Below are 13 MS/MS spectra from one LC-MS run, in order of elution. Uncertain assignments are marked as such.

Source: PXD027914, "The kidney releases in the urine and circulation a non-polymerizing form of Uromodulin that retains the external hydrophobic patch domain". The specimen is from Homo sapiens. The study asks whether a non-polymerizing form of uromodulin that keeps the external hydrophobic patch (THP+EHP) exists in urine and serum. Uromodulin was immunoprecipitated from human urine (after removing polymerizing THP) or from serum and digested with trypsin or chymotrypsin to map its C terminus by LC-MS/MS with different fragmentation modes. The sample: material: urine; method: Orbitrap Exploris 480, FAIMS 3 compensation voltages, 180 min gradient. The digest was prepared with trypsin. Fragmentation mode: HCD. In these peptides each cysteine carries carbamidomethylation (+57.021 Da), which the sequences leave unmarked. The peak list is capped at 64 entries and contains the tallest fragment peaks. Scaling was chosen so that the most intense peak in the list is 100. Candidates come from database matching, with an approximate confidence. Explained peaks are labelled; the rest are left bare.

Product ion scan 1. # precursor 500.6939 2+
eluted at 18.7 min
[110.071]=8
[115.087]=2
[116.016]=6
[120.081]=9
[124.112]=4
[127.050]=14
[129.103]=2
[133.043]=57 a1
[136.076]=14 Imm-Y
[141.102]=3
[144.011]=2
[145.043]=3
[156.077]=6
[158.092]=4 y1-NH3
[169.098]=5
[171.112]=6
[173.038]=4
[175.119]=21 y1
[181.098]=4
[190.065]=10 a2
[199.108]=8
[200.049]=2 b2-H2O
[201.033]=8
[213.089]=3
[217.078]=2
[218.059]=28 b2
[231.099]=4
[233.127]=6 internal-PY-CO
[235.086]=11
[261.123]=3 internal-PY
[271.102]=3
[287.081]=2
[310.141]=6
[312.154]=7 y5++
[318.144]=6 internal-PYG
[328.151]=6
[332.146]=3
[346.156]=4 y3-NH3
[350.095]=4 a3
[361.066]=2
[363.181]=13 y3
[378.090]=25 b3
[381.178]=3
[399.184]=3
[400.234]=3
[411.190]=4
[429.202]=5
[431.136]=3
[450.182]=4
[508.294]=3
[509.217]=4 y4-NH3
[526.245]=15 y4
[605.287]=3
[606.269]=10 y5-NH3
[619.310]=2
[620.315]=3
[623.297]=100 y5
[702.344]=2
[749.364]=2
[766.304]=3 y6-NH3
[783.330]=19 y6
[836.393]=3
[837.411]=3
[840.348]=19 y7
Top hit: CGCPYGMR
Reliability: 0.99
Chemical formula: C39H61N13O12S3 | Theoretical neutral mass: 999.3725 Da | Source protein: Low-density lipoprotein receptor-related protein 2 (LRP2, P98164) | Neutral mass: 999.373 Da

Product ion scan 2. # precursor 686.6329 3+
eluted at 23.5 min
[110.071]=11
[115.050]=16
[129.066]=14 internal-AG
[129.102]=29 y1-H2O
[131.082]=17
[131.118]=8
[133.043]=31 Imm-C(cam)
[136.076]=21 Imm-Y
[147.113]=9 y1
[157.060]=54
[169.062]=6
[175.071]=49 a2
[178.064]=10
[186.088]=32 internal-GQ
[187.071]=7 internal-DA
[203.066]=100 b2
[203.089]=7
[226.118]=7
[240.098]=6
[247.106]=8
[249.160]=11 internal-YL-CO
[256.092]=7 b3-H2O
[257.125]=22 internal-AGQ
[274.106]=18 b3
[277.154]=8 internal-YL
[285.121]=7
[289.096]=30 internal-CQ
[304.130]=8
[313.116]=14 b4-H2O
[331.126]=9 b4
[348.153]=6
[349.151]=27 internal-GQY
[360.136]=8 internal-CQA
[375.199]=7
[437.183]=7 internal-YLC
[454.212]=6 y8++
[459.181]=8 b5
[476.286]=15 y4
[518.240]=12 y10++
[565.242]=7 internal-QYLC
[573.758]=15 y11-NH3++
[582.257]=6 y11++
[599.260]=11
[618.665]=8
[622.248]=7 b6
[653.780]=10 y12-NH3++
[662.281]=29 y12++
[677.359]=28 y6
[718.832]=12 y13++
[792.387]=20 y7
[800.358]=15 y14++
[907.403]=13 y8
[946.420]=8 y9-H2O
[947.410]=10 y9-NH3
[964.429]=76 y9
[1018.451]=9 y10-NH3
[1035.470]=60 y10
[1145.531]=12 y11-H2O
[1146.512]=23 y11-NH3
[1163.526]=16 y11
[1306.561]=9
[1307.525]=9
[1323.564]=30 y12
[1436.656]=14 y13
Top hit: SDAGQYLCQAGDDSNSNKK
Reliability: 0.99
Chemical formula: C81H128N26O35S | Theoretical neutral mass: 2056.8756 Da | Source protein: Polymeric immunoglobulin receptor (PIGR, P01833) | Neutral mass: 2056.877 Da

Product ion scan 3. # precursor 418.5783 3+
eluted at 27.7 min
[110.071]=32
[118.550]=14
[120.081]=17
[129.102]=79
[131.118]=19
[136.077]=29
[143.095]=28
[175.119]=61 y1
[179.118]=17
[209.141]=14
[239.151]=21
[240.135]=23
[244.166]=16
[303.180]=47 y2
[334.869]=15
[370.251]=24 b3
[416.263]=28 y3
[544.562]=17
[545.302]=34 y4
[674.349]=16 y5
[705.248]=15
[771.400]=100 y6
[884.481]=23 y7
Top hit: LQKLPEEIQR
Reliability: 0.99
Chemical formula: C55H96N16O17 | Theoretical neutral mass: 1252.7139 Da | Source protein: Mannosyl-oligosaccharide 1,2-alpha-mannosidase IA (MAN1A1, P33908) | Neutral mass: 1252.713 Da

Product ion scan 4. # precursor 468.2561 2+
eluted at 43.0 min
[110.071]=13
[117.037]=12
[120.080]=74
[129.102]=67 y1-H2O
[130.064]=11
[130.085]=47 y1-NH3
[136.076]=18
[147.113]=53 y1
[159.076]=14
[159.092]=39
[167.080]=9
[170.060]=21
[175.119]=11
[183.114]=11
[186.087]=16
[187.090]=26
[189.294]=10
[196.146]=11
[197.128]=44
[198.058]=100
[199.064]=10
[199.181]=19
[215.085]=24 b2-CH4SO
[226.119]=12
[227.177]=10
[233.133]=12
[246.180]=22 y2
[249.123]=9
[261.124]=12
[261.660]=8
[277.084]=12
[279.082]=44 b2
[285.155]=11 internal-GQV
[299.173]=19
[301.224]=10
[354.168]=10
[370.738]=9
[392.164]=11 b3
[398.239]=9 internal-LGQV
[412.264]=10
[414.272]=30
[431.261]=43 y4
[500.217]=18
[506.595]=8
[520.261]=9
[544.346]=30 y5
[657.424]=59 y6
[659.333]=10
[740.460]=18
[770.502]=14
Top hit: M(+15.99)MLLGQVK
Reliability: 0.55
Next best: MM(+15.99)LLGQVK 0.40
Localization is not certain.
Source protein: Cholesteryl ester transfer protein (CETP, P11597) | Neutral mass: 934.498 Da

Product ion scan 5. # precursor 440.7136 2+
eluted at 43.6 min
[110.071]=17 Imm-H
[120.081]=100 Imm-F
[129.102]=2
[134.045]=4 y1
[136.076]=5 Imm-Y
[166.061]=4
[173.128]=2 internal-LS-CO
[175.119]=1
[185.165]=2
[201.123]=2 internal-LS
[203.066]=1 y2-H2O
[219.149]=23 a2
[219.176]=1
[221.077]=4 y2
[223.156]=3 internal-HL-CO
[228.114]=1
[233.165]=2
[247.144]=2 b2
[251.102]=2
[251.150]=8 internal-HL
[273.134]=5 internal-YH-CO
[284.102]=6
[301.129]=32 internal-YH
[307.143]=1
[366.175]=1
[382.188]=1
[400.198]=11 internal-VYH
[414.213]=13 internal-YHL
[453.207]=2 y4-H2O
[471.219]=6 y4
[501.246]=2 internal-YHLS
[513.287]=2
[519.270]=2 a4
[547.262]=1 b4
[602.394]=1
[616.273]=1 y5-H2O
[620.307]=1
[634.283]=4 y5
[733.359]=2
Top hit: FVYHLSD
Reliability: 0.90
Chemical formula: C42H57N9O12 | Theoretical neutral mass: 879.4127 Da | Source protein: Immunoglobulin J chain (JCHAIN, P01591) | Neutral mass: 879.413 Da

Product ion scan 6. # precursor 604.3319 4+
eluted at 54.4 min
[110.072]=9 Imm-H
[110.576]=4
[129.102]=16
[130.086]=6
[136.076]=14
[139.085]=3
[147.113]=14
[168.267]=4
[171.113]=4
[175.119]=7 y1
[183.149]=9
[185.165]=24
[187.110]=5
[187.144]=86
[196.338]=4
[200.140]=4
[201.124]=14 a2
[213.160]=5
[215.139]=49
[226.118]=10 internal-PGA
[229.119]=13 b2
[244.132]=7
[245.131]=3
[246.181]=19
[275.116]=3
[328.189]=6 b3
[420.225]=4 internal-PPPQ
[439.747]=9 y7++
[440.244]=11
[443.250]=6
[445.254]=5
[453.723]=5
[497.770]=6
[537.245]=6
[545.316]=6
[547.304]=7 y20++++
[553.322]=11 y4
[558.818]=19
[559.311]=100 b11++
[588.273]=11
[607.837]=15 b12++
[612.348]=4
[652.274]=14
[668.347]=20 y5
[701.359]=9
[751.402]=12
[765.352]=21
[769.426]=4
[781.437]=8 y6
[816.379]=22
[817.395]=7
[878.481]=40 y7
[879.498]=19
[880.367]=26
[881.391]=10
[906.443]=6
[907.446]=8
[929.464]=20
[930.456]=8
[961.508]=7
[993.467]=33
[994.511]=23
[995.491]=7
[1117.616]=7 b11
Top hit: N(+0.98)LVLHSARPGAPPPQPLDLQHR
Reliability: 0.90
Chemical formula: C107H172N34O30 | Theoretical neutral mass: 2413.2979 Da | Source protein: Basement membrane-specific heparan sulfate proteoglycan core protein (HSPG2, P98160) | Neutral mass: 2413.298 Da

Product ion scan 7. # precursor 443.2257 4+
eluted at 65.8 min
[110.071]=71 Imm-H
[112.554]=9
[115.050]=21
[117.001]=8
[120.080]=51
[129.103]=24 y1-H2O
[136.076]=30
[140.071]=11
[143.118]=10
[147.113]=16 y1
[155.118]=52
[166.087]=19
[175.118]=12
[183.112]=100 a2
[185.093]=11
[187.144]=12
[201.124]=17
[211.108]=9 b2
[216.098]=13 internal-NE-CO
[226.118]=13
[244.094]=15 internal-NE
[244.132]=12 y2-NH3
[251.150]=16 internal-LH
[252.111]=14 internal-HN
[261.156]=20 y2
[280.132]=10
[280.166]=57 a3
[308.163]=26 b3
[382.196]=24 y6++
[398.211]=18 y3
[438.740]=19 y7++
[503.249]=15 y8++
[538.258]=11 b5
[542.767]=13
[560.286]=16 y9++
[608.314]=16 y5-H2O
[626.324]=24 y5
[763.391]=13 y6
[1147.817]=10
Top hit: D(-18.01)LPETLNELHLDHNK
Reliability: 0.65
Next best: DLPET(-18.01)LNELHLDHNK 0.15; DLPE(-18.01)TLNELHLDHNK 0.10
Localization is not certain.
Source protein: Biglycan (BGN, P21810) | Neutral mass: 1768.874 Da

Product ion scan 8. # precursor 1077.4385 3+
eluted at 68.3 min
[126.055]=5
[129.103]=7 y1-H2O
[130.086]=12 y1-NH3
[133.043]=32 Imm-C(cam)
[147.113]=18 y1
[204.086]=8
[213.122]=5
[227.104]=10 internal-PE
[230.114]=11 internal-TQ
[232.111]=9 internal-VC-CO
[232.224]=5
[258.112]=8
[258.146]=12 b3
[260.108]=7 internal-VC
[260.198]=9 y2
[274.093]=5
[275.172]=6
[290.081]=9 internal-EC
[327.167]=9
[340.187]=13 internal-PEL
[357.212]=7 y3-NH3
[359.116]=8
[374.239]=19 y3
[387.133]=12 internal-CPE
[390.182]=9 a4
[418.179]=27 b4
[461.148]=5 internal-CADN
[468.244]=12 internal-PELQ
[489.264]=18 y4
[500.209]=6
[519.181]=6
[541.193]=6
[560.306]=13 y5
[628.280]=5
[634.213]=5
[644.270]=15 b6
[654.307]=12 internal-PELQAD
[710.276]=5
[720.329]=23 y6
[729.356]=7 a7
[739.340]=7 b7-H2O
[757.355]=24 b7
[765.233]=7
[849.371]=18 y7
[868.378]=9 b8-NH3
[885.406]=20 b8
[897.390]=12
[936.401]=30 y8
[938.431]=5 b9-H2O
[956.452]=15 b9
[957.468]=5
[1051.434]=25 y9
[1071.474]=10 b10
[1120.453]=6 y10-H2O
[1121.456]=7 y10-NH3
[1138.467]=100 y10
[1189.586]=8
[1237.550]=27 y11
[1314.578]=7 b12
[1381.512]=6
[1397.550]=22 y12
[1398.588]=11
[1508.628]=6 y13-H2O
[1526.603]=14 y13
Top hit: TGVCPELQADQ(+0.98)NCTQECVSDSECADNLK as its M+1 isotope
Reliability: 0.65
Next best: TGVCPELQADQNCTQ(+0.98)ECVSDSECADNLK as its M+1 isotope 0.25
Source protein: WAP four-disulfide core domain protein 2 (WFDC2, Q14508) | Neutral mass: 3229.294 Da (M+1 peak)

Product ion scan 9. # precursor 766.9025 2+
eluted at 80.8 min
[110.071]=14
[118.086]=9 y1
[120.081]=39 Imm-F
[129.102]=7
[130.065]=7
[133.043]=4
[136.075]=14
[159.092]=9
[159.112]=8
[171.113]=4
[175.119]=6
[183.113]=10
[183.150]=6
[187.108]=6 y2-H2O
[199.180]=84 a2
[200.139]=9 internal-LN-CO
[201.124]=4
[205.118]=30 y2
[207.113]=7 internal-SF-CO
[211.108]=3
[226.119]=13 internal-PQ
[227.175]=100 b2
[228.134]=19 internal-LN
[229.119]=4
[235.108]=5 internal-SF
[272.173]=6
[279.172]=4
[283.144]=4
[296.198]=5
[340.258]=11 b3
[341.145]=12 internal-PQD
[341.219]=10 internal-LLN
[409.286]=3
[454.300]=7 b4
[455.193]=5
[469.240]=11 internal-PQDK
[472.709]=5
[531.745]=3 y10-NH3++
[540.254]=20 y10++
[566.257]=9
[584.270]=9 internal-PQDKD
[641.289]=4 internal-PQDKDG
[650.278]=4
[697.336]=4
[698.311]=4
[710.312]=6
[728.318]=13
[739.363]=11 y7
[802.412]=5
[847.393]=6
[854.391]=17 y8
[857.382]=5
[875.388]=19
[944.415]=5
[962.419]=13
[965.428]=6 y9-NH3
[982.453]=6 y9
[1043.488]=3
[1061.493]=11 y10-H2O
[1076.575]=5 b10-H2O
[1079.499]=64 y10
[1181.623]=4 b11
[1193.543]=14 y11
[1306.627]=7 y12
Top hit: ILLNPQDKDGSFSV
Reliability: 0.99
Chemical formula: C68H109N17O23 | Theoretical neutral mass: 1531.7882 Da | Source protein: Polymeric immunoglobulin receptor (PIGR, P01833) | Neutral mass: 1531.790 Da

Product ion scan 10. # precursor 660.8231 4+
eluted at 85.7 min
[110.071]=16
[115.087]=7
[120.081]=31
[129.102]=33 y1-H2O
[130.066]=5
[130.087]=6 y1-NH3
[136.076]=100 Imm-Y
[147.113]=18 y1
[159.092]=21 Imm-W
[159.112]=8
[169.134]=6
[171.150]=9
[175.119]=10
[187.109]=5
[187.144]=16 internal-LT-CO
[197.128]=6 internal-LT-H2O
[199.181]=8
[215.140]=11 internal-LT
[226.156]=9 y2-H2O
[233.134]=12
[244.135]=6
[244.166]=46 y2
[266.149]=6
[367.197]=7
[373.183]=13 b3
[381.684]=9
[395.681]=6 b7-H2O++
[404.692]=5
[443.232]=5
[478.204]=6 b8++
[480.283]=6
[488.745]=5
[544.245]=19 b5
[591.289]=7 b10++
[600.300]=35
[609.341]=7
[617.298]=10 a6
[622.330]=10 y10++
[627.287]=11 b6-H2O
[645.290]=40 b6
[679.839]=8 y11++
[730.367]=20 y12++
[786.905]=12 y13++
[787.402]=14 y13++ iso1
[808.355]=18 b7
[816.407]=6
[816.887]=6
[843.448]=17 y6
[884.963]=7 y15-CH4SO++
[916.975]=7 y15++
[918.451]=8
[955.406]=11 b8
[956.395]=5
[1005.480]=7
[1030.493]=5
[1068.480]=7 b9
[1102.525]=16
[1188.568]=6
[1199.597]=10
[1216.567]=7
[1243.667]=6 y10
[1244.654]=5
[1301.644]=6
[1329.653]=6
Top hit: RTN(+0.98)GNTYM(+15.99)LLTN(+0.98)ATLDREQWPK
Reliability: 0.95
Chemical formula: C113H178N32O39S | Theoretical neutral mass: 2639.2650 Da | Source protein: Protocadherin-12 (PCDH12, Q9NPG4) | Neutral mass: 2639.263 Da

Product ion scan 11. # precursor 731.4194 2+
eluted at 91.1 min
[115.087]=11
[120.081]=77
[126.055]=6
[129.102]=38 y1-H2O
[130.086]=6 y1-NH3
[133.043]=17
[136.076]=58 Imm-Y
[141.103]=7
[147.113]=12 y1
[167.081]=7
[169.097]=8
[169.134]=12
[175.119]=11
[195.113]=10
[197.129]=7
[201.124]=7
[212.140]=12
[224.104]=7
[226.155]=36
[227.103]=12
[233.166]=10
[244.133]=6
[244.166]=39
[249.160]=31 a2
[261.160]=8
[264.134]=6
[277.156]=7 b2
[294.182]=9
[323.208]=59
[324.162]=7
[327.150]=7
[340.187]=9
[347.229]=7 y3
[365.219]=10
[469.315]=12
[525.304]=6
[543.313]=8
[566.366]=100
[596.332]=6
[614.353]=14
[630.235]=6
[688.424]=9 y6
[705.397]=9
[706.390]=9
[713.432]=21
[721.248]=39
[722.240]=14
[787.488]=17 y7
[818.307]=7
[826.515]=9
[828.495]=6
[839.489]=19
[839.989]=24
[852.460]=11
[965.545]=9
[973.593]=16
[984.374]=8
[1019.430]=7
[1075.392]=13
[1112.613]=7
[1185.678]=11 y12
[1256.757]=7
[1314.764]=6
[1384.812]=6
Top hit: LYGGNAVVELVTVK
Reliability: 0.70
Neutral mass: 1460.824 Da

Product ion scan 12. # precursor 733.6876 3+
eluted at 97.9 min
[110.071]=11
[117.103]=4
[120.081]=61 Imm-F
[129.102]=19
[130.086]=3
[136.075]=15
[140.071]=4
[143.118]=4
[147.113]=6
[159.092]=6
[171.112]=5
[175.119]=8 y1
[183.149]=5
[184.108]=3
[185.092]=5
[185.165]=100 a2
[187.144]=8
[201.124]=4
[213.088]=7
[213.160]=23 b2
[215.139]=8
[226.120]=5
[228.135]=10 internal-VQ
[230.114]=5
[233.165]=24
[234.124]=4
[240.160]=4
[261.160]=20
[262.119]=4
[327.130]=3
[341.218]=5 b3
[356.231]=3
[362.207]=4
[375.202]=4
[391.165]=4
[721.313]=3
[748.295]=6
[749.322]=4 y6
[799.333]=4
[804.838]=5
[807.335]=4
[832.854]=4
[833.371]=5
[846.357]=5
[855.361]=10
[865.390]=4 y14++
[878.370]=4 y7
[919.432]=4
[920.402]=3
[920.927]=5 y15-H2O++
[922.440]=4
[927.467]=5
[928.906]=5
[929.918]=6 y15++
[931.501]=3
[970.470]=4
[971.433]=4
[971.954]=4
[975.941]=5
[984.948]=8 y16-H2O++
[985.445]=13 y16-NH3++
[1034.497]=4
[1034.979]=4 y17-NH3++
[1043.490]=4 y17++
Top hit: IVQETSFEKMKENPM(+15.99)TN(+0.98)R
Reliability: 0.30
Next best: IVQETSFEKMKEN(+0.98)PM(+15.99)TNR 0.10
Localization is not certain.
Neutral mass: 2198.041 Da

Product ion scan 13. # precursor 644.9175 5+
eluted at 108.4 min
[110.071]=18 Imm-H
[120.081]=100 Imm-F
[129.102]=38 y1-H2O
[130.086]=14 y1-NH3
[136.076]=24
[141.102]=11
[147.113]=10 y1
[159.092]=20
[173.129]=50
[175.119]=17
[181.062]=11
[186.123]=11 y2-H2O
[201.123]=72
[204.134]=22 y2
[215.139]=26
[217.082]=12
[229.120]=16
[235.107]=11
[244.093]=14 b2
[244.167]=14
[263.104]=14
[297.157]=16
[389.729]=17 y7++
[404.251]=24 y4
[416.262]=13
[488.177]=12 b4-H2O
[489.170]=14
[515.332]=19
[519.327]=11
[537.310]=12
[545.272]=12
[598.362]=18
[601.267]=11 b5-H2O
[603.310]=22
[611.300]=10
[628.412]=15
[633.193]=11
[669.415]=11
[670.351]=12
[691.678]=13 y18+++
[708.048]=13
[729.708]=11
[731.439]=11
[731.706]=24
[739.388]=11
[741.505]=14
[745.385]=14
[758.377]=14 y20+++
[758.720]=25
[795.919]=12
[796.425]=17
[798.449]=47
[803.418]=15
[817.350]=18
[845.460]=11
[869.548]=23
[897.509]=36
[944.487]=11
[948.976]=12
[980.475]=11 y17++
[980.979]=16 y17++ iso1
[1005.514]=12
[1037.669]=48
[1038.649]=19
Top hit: QDFN(+0.98)ITDISLLEHRLECGANDM(+15.99)KVSLGK
Reliability: 0.70
Next best: QDFNITDISLLEHRLECGAN(+0.98)DM(+15.99)KVSLGK 0.05
Localization is not certain.
Neutral mass: 3219.551 Da